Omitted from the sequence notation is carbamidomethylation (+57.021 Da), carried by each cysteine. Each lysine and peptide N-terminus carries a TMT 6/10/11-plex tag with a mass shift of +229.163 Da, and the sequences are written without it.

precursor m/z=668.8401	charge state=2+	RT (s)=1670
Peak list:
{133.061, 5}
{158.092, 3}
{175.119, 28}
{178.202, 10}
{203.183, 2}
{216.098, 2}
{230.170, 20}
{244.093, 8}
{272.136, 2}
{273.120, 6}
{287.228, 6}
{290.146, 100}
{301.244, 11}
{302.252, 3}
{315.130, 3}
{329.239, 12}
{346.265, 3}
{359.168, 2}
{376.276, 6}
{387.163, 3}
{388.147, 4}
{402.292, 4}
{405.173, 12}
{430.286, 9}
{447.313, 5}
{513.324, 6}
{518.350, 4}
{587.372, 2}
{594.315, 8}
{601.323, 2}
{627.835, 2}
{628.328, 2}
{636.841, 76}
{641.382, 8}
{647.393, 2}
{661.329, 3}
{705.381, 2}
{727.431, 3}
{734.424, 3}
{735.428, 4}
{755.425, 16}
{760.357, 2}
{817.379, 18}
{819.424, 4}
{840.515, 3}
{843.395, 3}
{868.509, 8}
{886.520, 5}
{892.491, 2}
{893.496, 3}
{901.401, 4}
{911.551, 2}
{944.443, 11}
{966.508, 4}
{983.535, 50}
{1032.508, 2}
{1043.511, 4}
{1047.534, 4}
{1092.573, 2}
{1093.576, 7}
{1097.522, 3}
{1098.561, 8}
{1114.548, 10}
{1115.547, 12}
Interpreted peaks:
m/z 158.092: y1-NH3+
m/z 175.119: y1+
m/z 230.170: tag ion
m/z 272.136: y2-H2O+
m/z 273.120: y2-NH3+
m/z 290.146: y2+
m/z 301.244: a1+
m/z 329.239: b1+
m/z 387.163: y3-H2O+
m/z 388.147: y3-NH3+
m/z 402.292: a2+
m/z 405.173: y3+
m/z 430.286: b2+
m/z 513.324: b3-CH4SO+
m/z 636.841: parent-CH4SO++
m/z 641.382: b4-CH4SO+
m/z 705.381: b4+
m/z 755.425: b5-CH4SO+
m/z 760.357: y6+
m/z 819.424: b5+
m/z 843.395: y7-CH4SO+
m/z 868.509: b6-CH4SO+
m/z 944.443: y8-CH4SO+
m/z 983.535: b7-CH4SO+
m/z 1047.534: b7+
m/z 1098.561: b8-CH4SO+
ID: VTM[+15.9949]QNLN[+0.9840]DR (0.99)
PTMs: oxidation on M3 and deamidation on N7; Chemical formula: C51[13C]4H94N15[15N]O20S; Intensity explained: 70%; Bond coverage: 8 of 8; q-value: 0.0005; Order taken from the database: none

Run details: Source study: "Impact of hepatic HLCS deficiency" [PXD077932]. The biological source of the sample is Mus musculus. Conditions of this sample: run type: fraction series; material: liver; genotype: Hlcs floxed; time: 24 h fasted; tmt mix: eGFP-injected control and iCre-injected Hlcs liver knockout; fraction: 10. Digestion was done with trypsin. MS/MS on Orbitrap Fusion Lumos, fragmentation by HCD.